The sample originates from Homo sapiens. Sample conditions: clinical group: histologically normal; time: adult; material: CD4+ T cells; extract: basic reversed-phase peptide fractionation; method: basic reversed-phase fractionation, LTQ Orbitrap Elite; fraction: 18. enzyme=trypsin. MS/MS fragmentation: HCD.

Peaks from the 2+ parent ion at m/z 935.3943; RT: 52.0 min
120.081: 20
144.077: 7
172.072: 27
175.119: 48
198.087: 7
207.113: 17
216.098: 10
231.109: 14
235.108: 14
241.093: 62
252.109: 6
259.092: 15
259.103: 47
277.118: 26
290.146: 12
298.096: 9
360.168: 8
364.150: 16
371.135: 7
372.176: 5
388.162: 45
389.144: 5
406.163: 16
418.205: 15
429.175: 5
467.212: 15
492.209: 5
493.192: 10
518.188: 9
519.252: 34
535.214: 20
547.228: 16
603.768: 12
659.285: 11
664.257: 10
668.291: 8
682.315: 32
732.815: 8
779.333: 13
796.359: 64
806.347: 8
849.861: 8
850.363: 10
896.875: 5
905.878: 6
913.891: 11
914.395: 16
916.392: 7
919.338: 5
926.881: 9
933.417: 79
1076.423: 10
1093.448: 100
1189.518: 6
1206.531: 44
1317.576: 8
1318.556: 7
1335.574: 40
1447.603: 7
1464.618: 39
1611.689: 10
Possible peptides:
1. [+43.0058]-GASFEELC[+57.0215]HNYTQDR, 99%
PTMs: carbamylation on the N-terminus and carbamidomethylation on C8
Formula: C77H112N24O29S
Theoretical neutral mass: 1868.7748 Da
Precursor mass error: -0.4 ppm
Cleavages seen: 13 of 14
Protein match: Unconventional myosin-XVIIIa (MYO18A, Q92614)
Location: 804-818
Neutral mass: 1868.774 Da
Order not shown by the fragments: G1-A2
Interpreted peaks:
y8: 1093.448
y7: 933.417
y6: 796.359
b3-H2O: 241.093
y1: 175.119
b3: 259.103
b4-H2O: 388.162
y9: 1206.531
y10: 1335.574
y11: 1464.618
y4: 519.252
y5: 682.315
b2: 172.072
internal-FE: 277.118
b5: 535.214
imm. F: 120.081
internal-SF-CO: 207.113
internal-FEE: 406.163
y8++: 547.228
internal-SFE: 364.150
internal-EE: 259.092
y3: 418.205
y7++: 467.212
internal-SF: 235.108
a3: 231.109
y6-NH3: 779.333
y9++: 603.768
y2: 290.146
y10-H2O++: 659.285
y13++ iso1: 850.363
y12: 1611.689
internal-SFEE: 493.192
b6: 664.257
y8-NH3: 1076.423
internal-C[+57.0215]H: 298.096
prec-NH3++: 926.881
y11++: 732.815
y10-H2O: 1317.576
y12++: 806.347
y13++: 849.861
y10++: 668.291
y11-NH3: 1447.603
y7-NH3: 916.392
a2: 144.077
y10-NH3: 1318.556
internal-HN: 252.109
internal-EEL: 372.176